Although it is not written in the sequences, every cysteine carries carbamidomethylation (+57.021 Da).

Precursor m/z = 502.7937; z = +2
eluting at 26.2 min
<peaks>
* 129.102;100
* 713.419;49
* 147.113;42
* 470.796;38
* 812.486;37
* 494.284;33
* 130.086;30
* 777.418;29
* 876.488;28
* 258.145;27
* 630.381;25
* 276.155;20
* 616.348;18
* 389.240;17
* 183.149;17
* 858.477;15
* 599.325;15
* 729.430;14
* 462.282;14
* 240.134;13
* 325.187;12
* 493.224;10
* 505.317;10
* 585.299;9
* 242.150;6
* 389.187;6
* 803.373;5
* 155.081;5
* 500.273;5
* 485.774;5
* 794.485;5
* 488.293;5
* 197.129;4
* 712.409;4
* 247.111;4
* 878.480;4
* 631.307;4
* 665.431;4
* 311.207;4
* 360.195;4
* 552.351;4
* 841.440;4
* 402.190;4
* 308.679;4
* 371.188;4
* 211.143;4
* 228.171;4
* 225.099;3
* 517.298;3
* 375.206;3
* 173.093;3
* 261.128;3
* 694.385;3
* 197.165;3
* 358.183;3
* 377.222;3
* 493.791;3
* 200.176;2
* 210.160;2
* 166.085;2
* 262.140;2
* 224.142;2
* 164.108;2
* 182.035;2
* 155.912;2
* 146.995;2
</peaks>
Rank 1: KVM[+15.9949]LQLEK
Chance of being right: 99%
Close rivals: none in contention
Modified residues: oxidation on M3
Molecular formula: C44H81N11O13S
Calculated mass: 1003.5736 Da
Precursor error: -0.8 ppm
Explained intensity: 80%
Observed mass: 1003.573 Da
Peak annotations: y1-H2O 129.102, y1-NH3 130.086, y1 147.113, a2 200.176, b2-H2O 210.160, b2-NH3 211.143, b2 228.171, internal LQ 242.150, internal VM[+15.9949] 247.111, y2-H2O 258.145, internal M[+15.9949]L 261.128, y2 276.155, b5++ 308.679, b3-CH4SO 311.207, b3-NH3 358.183, internal VM[+15.9949]L 360.195, b3 375.206, internal M[+15.9949]LQ 389.187, y3 389.240, precursor-CH4SO++ 470.796, b4 488.293, precursor-H2O++ 493.791, precursor-NH3++ 494.284, y4-NH3 500.273, y4 517.298, b5-CH4SO 552.351, b5-NH3 599.325, b5 616.348, y5 630.381, b6-CH4SO 665.431, b6-NH3 712.409, y6-CH4SO 713.419, b6 729.430, y6 777.418, y7-CH4SO 812.486, b7 858.477, y7 876.488

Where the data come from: Sample from Homo sapiens. Enzyme: trypsin. The spectra were recorded with HCD fragmentation.